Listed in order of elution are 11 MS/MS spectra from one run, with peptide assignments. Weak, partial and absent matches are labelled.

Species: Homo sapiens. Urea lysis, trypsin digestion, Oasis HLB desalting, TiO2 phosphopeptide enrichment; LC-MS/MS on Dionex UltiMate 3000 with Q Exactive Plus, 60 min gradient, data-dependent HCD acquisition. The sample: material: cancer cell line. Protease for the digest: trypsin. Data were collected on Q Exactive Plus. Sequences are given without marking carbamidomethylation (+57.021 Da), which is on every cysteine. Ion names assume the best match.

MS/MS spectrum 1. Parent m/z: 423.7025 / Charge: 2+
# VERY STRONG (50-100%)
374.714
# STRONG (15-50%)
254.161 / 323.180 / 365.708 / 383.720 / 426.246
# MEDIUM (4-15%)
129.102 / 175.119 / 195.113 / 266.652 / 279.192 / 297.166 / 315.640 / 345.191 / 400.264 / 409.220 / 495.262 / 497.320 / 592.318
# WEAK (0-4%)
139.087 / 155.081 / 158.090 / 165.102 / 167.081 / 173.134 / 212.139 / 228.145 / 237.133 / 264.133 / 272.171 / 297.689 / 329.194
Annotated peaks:
ion	m/z
internal-PG	155.081
y1-NH3	158.090
y1	175.119
b2-NH3	237.133
b2	254.161
y2	272.171
b3-H3PO4	323.180
y3	329.194
parent-H3PO4++	374.714
y4-NH3	409.220
y4	426.246
y5-H3PO4	495.262
y6-H3PO4	592.318
Sequences that fit:
1) RPS(ph)PGPR | 99%
Modifications: phosphorylation on S3 | Precursor mass error: -0.5 ppm | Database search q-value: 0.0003 | Residues whose order the peaks leave open: R1-P2

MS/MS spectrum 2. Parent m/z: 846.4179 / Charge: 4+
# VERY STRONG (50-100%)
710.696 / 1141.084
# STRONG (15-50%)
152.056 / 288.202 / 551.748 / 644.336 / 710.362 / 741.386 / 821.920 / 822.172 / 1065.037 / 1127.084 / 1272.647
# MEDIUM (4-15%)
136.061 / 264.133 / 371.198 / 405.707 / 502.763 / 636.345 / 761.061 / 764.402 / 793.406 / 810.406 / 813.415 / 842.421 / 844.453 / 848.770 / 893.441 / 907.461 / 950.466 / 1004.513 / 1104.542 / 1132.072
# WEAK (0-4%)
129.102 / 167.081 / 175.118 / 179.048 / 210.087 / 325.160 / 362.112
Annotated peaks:
ion	m/z
y1	175.118
y2	288.202
b3	325.160
internal-PPS(ph)	362.112
y7++	371.198
y8-H3PO4++	405.707
y10-H3PO4++	502.763
y10++	551.748
b6	636.345
y6	644.336
y7	741.386
b21+++	761.061
b7	764.402
b22+++	793.406
y8-H3PO4	810.406
parent-H3PO4++++	821.920
parent-H3PO4++++ 13C	822.172
y16-H3PO4++	842.421
b8	893.441
y9-H3PO4	907.461
b9	950.466
y10-H3PO4	1004.513
b11	1104.542
b21-H2O++	1132.072
b21++	1141.084
b24-H3PO4++	1272.647
Sequences that fit:
1) (pyro)-QGRPTLQEGPGLQQKPRPEAEPPS(ph)PPSGDLR | 90%
Modifications: cyclisation to pyroglutamate on the N-terminus and phosphorylation on S24 | Precursor mass error: -1.2 ppm | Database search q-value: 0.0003 | Residues whose order the peaks leave open: Q1-R3, P4-L6, P10-G11, L12-E21, P23-S24, P26-D29

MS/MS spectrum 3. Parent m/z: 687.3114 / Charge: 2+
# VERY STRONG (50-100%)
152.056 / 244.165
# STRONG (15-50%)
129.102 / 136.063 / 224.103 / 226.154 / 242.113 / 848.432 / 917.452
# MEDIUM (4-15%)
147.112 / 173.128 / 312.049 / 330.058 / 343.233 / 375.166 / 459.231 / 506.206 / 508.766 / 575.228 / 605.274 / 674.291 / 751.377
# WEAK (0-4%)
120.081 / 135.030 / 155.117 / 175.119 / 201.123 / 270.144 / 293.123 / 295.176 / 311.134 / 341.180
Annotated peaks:
ion	m/z
y1-H2O	129.102
y1	147.112
internal-TV-CO	173.128
internal-TV	201.123
y2-H2O	226.154
b3-H2O	242.113
y2	244.165
b4-H2O	341.180
y3	343.233
internal-PGGY	375.166
y9-H3PO4++	459.231
internal-PGGYM	506.206
y10-H3PO4++	508.766
internal-PGGYMV	605.274
y7	751.377
y8	848.432
y9-H3PO4	917.452
Sequences that fit:
1) ASTVS(ph)PGGYMVPK | 99%
Modifications: phosphorylation on S5 | Precursor mass error: -1.1 ppm | Residues whose order the peaks leave open: A1-S5, G7-M10

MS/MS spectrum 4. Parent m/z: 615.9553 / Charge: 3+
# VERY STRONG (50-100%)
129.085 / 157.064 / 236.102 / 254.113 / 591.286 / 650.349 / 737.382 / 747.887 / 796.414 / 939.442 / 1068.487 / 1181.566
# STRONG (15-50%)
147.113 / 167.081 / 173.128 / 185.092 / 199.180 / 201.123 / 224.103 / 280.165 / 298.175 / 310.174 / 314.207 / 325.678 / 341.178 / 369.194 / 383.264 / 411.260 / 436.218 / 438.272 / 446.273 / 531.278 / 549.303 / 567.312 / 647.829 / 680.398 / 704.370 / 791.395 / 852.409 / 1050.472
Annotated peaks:
ion	m/z
y1	147.113
internal-PS-H2O	167.081
internal-SL-CO	173.128
internal-PS	185.092
internal-SL	201.123
b3-H3PO4	254.113
internal-PSL-H2O	280.165
internal-PSL	298.175
y2	310.174
internal-SLL	314.207
y5++	325.678
y6++	369.194
internal-PSLL	411.260
y3	438.272
y14+++	531.278
b6-H3PO4	567.312
y10++	591.286
y11++	647.829
y5	650.349
b7-H3PO4	680.398
y12++	704.370
y6	737.382
y13++	747.887
y14++	796.414
y7	852.409
y8	939.442
y9-H2O	1050.472
y9	1068.487
y10	1181.566
Sequences that fit:
1) SS(ph)PSLLIESDSPDKYK | 70%
2) S(ph)SPSLLIESDSPDKYK | 30%
The site of the modification is ambiguous.

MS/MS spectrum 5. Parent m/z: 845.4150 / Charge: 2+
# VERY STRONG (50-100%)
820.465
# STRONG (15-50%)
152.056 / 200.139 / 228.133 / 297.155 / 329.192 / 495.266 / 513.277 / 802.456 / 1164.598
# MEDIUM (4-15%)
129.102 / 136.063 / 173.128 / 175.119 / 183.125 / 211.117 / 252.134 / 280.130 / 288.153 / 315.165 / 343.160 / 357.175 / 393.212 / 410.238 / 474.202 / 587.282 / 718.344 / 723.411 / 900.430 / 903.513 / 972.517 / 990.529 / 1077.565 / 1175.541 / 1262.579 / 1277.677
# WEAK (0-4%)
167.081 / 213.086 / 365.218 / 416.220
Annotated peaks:
ion	m/z
y1	175.119
a2	200.139
b2	228.133
internal-SLS	288.153
b3-H2O	297.155
b3	315.165
y3	329.192
b4-H2O	410.238
y4	416.220
y5-H2O	495.266
y5	513.277
y7	723.411
y8-H2O	802.456
y8	820.465
y10-H3PO4	990.529
y11-H3PO4	1077.565
y12-H3PO4	1164.598
y11	1175.541
y12	1262.579
y13-H3PO4	1277.677
Sequences that fit:
1) NLSLSSST(ph)PPLPSPGR | 90%
2) NLSLSSS(ph)TPPLPSPGR | 5%
The site of the modification is ambiguous.
Modifications: phosphorylation on T8 | Precursor mass error: +1.2 ppm | Residues whose order the peaks leave open: N1-L2, S6-T8, P10-L11, P14-G15

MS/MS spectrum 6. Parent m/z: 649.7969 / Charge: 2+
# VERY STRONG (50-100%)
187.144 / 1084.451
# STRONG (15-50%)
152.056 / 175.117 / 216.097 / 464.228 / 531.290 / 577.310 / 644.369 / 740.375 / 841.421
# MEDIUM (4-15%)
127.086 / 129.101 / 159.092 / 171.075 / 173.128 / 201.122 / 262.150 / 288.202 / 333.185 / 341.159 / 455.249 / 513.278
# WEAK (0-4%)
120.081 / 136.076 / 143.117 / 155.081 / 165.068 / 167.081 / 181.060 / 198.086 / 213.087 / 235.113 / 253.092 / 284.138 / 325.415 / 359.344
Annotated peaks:
ion	m/z
imm(Y)	136.076
y1	175.117
a2	187.144
y2	262.150
y3	333.185
y4	464.228
y5	577.310
y6	740.375
y7	841.421
y8	1084.451
Sequences that fit:
1) TIY(ph)TYIMASR | 98%
Modifications: phosphorylation on Y3 | Precursor mass error: +1.1 ppm | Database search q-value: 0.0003 | Residues whose order the peaks leave open: T1-I2

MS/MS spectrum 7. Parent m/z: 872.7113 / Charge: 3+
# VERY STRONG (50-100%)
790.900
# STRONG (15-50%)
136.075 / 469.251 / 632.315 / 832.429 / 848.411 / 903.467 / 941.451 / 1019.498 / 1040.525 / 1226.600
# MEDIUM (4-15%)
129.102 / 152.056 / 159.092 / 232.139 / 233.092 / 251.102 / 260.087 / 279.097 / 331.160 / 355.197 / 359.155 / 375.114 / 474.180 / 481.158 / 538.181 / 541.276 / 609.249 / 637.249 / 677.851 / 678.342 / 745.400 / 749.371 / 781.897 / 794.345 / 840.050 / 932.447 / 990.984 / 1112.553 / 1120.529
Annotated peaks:
ion	m/z
imm(Y)	136.075
imm(W)	159.092
y2	232.139
a2	251.102
internal-SDG	260.087
b2	279.097
internal-PEK	355.197
internal-SDGV	359.155
internal-DSDG	375.114
y5-H3PO4	469.251
b4	481.158
b5	538.181
internal-PEKW	541.276
a6	609.249
y6-H3PO4	632.315
b6	637.249
y12-H3PO4++	677.851
internal-PEKWH	678.342
y7-H3PO4	745.400
internal-PEKWHA	749.371
y14-H3PO4++	790.900
y8-H3PO4	832.429
parent-H3PO4+++	840.050
y15-H3PO4++	848.411
y9-H3PO4	903.467
y16-H3PO4++	941.451
y17-H3PO4++	990.984
y18-H3PO4++	1019.498
y10-H3PO4	1040.525
y20-H3PO4++	1120.529
y11-H3PO4	1226.600
Sequences that fit:
1) YDSDGVWDPEKWHASLYPAS(ph)GR | 99%
Modifications: phosphorylation on S20 | Precursor mass error: +0.1 ppm | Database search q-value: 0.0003 | Residues whose order the peaks leave open: Y1-D2, S3-D4, W7-S20, G21-R22

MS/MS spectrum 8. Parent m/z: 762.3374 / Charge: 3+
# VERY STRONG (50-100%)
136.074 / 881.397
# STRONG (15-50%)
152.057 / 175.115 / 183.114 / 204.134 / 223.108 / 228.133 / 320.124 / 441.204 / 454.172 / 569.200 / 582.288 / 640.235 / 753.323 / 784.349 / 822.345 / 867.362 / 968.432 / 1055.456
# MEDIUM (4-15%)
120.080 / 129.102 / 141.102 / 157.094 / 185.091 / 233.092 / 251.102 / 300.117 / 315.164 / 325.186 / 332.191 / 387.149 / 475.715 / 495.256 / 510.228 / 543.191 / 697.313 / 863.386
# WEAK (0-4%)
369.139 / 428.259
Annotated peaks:
ion	m/z
y1-H2O	129.102
imm(Y)	136.074
internal-SP	185.091
y2	204.134
internal-SY-CO	223.108
b2	228.133
internal-SY-H2O	233.092
internal-SY	251.102
internal-PSD	300.117
y3-NH3	315.164
b3	325.186
y3	332.191
internal-SPSD	387.149
y8++	441.204
internal-PIY(ph)	454.172
y9-H2O++	475.715
y4	495.256
internal-PIY(ph)D	569.200
y5	582.288
internal-PIY(ph)DA	640.235
y6	697.313
internal-PIY(ph)DAL	753.323
y7	784.349
y8-H2O	863.386
b7	867.362
y8	881.397
y9	968.432
y10	1055.456
Sequences that fit:
1) INPIY(ph)DALSYSSPSDSYQGK | 80%
2) INPIYDALS(ph)YSSPSDSYQGK | 15%
The site of the modification is ambiguous.

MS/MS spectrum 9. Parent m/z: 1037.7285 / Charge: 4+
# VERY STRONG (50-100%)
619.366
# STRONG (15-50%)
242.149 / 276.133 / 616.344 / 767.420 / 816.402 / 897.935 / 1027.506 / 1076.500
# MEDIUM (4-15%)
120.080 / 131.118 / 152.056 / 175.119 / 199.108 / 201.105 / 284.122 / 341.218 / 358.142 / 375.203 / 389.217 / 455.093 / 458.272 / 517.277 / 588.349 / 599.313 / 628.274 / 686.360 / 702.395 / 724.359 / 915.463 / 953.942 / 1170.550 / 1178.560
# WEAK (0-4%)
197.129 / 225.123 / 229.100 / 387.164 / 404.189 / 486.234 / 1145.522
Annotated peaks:
ion	m/z
imm(F)	120.080
y1	175.119
internal-VP	197.129
internal-PT	199.108
internal-PM-CO	201.105
b2-NH3	225.123
internal-PM	229.100
b2	242.149
internal-QF	276.133
internal-PEG	284.122
internal-PME	358.142
internal-FQV	375.203
b3	389.217
internal-QFQ	404.189
b4	517.277
a5	588.349
b5-NH3	599.313
b5	616.344
y5	619.366
internal-PEGLCA	628.274
y12++	724.359
y14-H3PO4++	767.420
y14++	816.402
y15++	897.935
y16-NH3++	953.942
y18-H3PO4++	1027.506
y18++	1076.500
y20++	1170.550
Sequences that fit:
1) LQFQVPEGLCASS(ph)PTLTSPMEYPSPVNSLHT(ph)PPLHR | 40%
2) LQFQVPEGLCASSPTLTS(ph)PMEYPSPVNSLHT(ph)PPLHR | 20%
3) LQFQVPEGLCAS(ph)SPTLTSPMEYPSPVNSLHT(ph)PPLHR | 10%
4) LQFQVPEGLCASS(ph)PTLTSPMEYPSPVNS(ph)LHTPPLHR | 5%
5) none of these | 25%
The site of the modification is ambiguous.

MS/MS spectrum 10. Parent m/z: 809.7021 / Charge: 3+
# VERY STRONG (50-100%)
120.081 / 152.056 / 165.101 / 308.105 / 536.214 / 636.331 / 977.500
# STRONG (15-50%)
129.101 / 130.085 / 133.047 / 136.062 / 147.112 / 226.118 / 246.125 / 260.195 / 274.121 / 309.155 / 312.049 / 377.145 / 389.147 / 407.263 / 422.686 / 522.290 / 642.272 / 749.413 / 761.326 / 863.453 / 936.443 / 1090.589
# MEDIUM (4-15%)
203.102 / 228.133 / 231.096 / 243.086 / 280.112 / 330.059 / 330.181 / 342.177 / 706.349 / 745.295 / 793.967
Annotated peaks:
ion	m/z
imm(F)	120.081
y1-H2O	129.101
y1-NH3	130.085
y1	147.112
internal-TE-CO	203.102
internal-PQ	226.118
internal-IN	228.133
internal-TE	231.096
internal-CL-CO	246.125
y2	260.195
internal-CL	274.121
a2	280.112
b2	308.105
internal-INN	342.177
internal-NDF	377.145
internal-CLD	389.147
y3	407.263
y4	522.290
b4	536.214
y5	636.331
internal-PQTEAD	642.272
y6	749.413
b6	761.326
y7	863.453
y8	977.500
y9	1090.589
Sequences that fit:
1) FCLDPQTEADCINNINDFLK | 99%
Modifications: only the fixed ones | Precursor mass error: -1.6 ppm | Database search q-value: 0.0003 | Residues whose order the peaks leave open: F1-C2, L3-D4, P5-Q6, T7-C11

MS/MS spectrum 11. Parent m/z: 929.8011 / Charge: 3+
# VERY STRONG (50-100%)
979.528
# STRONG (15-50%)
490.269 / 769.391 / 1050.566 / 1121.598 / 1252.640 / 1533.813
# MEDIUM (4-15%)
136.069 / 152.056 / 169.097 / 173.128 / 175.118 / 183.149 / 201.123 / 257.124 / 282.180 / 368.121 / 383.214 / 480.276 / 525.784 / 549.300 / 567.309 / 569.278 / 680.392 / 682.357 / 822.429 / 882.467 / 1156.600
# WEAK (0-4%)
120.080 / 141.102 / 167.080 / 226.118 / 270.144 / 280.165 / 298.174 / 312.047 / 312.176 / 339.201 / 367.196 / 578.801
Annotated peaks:
ion	m/z
internal-PA-CO	141.102
internal-PA	169.097
a2	173.128
y1	175.118
b2	201.123
internal-QP	226.118
internal-QQ	257.124
b3-H3PO4	270.144
internal-PSL-H2O	280.165
internal-PAL	282.180
internal-PSL	298.174
y2	312.176
b4-H3PO4	367.196
b3	368.121
y3	383.214
y9++	490.269
y10++	525.784
b6-H3PO4	567.309
y5	569.278
b7-H3PO4	680.392
y6	682.357
y7	769.391
y16-H2O++	822.429
y8	882.467
y9	979.528
y10	1050.566
y11	1121.598
b11-H3PO4	1156.600
y12	1252.640
y15	1533.813
Sequences that fit:
1) SLS(ph)PSLLGYQQPALMAAPLSLADAHR | 95%
Modifications: phosphorylation on S3 | Precursor mass error: -0.4 ppm | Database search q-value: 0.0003 | Residues whose order the peaks leave open: S1-L2, P4-Q11, P12-L14, A22-D23